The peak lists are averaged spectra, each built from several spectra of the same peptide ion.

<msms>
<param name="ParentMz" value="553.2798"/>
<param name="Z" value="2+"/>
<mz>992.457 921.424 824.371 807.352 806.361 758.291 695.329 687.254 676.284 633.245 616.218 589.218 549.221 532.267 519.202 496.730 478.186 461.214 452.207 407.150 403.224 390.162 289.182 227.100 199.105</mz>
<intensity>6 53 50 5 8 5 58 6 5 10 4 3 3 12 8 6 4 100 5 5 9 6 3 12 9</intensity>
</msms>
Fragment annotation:
m/z 289.18: y(3) +AAK
m/z 403.22: y(4) +N
m/z 532.27: y(5) +E
m/z 695.33: y(6) +Y
m/z 824.37: y(7) +E
m/z 921.42: y(8) +P
m/z 461.21: y(8) 2+
m/z 992.46: y(9) +A
m/z 496.73: y(9) 2+
m/z 806.36: y(7)-H2O
m/z 807.35: y(7)-NH3
m/z 452.21: y(8)-H2O 2+
m/z 199.11: internal PE-CO
m/z 227.10: internal PE
m/z 390.16: internal PEY
m/z 407.15: internal YEN
m/z 478.19: internal YENA
m/z 519.20: internal PEYE
m/z 633.25: internal PEYEN
First choice: LAPEYENAAK
ID confidence: 99%
PTMs: none | Intensity explained: 94% | Cleavages seen: 7 of 9 | Protein match: Protein disulfide-isomerase (PDI, P52588) | Location: 69-78 | Residues the ladder does not order: A8-K10

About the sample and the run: Organism(s): Zea mays. Fragmented by CID.